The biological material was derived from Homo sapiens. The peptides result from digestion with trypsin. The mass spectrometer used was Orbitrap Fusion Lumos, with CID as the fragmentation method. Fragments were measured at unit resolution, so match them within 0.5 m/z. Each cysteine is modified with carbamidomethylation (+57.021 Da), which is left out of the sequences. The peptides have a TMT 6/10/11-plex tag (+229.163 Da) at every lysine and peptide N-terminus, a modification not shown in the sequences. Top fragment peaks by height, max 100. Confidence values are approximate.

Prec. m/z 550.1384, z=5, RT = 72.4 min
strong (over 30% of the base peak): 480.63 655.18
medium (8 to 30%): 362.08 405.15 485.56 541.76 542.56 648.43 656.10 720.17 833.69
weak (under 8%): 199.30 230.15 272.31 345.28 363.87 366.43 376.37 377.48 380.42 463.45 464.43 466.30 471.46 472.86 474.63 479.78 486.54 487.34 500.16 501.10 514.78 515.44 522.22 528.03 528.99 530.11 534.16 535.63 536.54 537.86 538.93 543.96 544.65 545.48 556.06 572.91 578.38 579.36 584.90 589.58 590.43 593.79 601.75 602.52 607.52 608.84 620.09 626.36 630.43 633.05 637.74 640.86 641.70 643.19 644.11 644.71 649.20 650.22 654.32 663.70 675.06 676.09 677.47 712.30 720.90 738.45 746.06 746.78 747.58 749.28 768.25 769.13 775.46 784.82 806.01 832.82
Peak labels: 720.17 = y8²⁺ | 480.63 = y8³⁺ | 345.28 = b1 | 485.56 = b5²⁺ | 541.76 = b6²⁺ | 655.18 = b8²⁺
Assignment: DGKPLLPEPEEKPKPR - 95%
Mods: only the fixed ones | Theoretical neutral mass: 2745.6564 Da | Precursor error: -0.3 ppm | Bond coverage: 4 of 15 | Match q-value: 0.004 | From protein: Calpastatin (CAST, P20810) | Species: Homo sapiens | Precursor neutral mass: 2745.656 Da | Order not shown by the fragments: G2-L5, P7-E8, P9-R16